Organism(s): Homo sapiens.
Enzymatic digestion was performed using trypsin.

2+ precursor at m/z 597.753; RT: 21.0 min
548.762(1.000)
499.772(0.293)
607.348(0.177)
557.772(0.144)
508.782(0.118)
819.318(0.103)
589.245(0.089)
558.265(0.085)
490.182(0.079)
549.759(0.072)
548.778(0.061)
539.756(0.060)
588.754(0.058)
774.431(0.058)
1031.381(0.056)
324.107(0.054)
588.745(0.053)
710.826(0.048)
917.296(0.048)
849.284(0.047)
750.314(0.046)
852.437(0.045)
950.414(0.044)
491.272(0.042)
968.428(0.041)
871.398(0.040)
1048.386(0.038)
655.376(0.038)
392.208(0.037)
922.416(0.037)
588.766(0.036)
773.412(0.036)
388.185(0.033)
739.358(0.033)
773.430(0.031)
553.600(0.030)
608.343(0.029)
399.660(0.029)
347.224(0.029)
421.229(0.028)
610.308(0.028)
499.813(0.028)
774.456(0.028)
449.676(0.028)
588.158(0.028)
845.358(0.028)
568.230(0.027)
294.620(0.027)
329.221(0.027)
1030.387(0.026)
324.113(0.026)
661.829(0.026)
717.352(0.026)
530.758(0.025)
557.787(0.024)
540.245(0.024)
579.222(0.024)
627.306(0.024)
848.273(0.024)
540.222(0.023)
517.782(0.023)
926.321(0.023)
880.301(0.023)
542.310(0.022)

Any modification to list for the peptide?
Yes, report phosphorylation on S2 and phosphorylation on S4.

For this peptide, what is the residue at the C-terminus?
That is lysine (K).

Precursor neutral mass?
That works out to 1193.491 Da: (m/z − 1.00728) × 2.

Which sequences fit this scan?
RS[Phospho]PS[Phospho]PYSLK (99%)

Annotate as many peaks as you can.
ion	m/z
prec-H3PO4++	548.762
y5	607.348
prec-NH3++	589.245
b4-H3PO4	490.182
b2	324.107
prec-H2O++	588.745
b7-H2O	917.296
b8-H3PO4	950.414
y7	871.398
b8	1048.386
y7-H3PO4	773.412
y3	347.224
b4	588.158
y3-H2O	329.221
b8-H2O	1030.387
b6	848.273

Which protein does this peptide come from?
Bromodomain and PHD finger-containing protein 3 (BRPF3, Q9ULD4), residues 16 to 24.

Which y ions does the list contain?
y3, y5 and y7.

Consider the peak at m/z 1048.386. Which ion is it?
The identity of the m/z 1048.386 peak is b8: the first 8 residues (RSPSPYSL), charge 1+.

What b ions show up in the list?
b2, b4, b6 and b8.